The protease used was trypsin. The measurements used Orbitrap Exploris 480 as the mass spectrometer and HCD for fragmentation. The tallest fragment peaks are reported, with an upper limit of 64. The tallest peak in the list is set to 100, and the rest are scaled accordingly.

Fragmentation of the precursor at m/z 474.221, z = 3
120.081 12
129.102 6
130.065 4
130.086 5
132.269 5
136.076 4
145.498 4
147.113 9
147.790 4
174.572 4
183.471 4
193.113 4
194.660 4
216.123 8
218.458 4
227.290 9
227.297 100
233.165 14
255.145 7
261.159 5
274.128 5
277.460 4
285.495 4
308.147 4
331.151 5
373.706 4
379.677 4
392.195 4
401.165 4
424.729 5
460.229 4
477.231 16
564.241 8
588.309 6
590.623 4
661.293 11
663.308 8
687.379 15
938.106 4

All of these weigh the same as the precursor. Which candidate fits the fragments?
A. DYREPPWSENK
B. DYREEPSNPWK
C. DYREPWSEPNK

DYREPPWSENK, option A. Matches among the b and y ions: 8 for A, 2 for B and 5 for C.

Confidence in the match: high
Fragment matches: 147.113 -> y1; 261.159 -> y2; 477.231 -> y4; 663.308 -> y5; 564.241 -> b4; 661.293 -> b5; 331.151 -> b5^2; 379.677 -> b6^2; 129.102 -> y1-H2O; 130.086 -> y1-NH3; 136.076 -> Y immonium